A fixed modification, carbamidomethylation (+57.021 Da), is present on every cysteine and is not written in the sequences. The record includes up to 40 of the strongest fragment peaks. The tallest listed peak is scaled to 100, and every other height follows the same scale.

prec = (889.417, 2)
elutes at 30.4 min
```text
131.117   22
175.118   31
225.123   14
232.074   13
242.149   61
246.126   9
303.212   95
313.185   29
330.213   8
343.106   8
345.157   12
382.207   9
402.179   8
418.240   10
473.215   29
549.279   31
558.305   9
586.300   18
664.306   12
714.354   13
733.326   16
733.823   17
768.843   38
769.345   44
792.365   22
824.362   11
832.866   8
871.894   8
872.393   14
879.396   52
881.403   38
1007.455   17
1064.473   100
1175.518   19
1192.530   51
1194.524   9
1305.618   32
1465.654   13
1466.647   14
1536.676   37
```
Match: LQACLQGQSGADMDKR (99%)
Modifications: only the fixed ones | Elemental formula: C70H120N24O26S2 | Calculated mass: 1776.8247 Da | Residues the ladder does not order: G10-A11
Fragment annotation:
ion	m/z
y1+	175.118
y2+	303.212
y3+	418.240
y4+	549.279
y5+	664.306
y7+	792.365
y8+	879.396
y9+	1007.455
y10+	1064.473
y11+	1192.530
y12+	1305.618
y13+	1465.654
y13++	733.326
y14+	1536.676
y14++	768.843
y15++	832.866
b2+	242.149
b3+	313.185
b4+	473.215
b5+	586.300
b6+	714.354
y11-NH3+	1175.518
y15-NH3++	824.362
b2-NH3+	225.123
a5+	558.305
AC internal	232.074
ACL internal	345.157
CLQ internal	402.179
y13++ iso1	733.823
y14++ iso1	769.345
y13+ iso1	1466.647

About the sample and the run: The sample is from Homo sapiens. Sample details: extract: whole proteome; method: triplex SILAC (light/medium/heavy), basic reversed-phase fractionation, Q Exactive; silac mix: light lenalidomide 1 uM, medium lenalidomide 10 uM, heavy DMSO; fraction: 19. Digestion: trypsin. Ions fragmented via HCD.